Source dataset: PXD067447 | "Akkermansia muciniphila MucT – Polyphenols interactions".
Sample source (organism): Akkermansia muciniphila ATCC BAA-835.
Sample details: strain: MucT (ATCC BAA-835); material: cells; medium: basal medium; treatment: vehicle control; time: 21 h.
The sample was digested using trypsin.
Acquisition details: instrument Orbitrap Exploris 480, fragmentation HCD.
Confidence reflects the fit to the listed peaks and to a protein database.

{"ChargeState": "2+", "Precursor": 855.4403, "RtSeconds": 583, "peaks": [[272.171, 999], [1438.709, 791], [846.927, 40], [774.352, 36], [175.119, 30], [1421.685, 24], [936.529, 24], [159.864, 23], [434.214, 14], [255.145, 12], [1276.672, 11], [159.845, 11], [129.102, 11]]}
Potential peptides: {"YRNPNEPQVKPDPR": "90%"}
Modified residues: none
Formula: C74H116N24O23
Backbone bonds with an ion: 4 of 13
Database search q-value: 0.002
Species: Akkermansia muciniphila
Precursor neutral mass: 1708.866 Da
Peaks accounted for: 175.119 [y1] | 255.145 [y2-NH3] | 272.171 [y2] | 434.214 [b3] | 774.352 [b6] | 846.927 [precursor-NH3 2+] | 936.529 [y8] | 1276.672 [y11] | 1421.685 [b12-NH3] | 1438.709 [b12]